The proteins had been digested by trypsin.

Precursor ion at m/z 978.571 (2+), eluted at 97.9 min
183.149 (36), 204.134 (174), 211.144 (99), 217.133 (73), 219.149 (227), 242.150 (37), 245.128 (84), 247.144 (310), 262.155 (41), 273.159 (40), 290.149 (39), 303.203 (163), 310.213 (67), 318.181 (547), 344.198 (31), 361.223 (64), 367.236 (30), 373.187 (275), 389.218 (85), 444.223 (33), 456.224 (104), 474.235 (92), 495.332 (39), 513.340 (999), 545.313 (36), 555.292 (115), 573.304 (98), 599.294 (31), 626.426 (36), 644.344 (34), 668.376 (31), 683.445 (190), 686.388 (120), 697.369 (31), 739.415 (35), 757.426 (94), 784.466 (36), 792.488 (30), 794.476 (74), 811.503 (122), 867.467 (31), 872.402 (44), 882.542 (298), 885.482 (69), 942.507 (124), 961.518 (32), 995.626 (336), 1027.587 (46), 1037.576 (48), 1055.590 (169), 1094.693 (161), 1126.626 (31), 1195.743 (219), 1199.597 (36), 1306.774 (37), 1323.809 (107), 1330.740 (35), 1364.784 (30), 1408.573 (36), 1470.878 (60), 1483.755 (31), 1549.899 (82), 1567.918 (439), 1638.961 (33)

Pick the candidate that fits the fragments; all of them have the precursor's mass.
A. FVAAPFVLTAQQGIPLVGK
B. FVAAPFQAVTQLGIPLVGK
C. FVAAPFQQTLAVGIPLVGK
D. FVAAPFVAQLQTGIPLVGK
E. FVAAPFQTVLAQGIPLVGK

E (FVAAPFQTVLAQGIPLVGK). b and y ions that find a matching peak: 15 for A, 15 for B, 15 for C, 14 for D and 19 for E.

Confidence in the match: 0.99
Peaks accounted for: [(183.149, "int IP-CO"), (204.134, "y2"), (211.144, "int IP"), (217.133, "int PF-CO"), (219.149, "a2"), (242.150, "int VAA"), (245.128, "int PF"), (247.144, "b2"), (303.203, "y3"), (310.213, "int PLV"), (318.181, "b3"), (361.223, "a4"), (367.236, "int PLVG"), (373.187, "int PFQ"), (389.218, "b4"), (444.223, "int APFQ"), (474.235, "int PFQT"), (513.340, "y5"), (573.304, "int PFQTV"), (626.426, "y6"), (683.445, "y7"), (686.388, "int PFQTVL"), (784.466, "y15++"), (794.476, "y8-NH3"), (811.503, "y8"), (882.542, "y9"), (961.518, "b9"), (995.626, "y10"), (1094.693, "y11"), (1195.743, "y12"), (1306.774, "y13-NH3"), (1323.809, "y13"), (1470.878, "y14"), (1549.899, "y15-H2O"), (1567.918, "y15"), (1638.961, "y16")]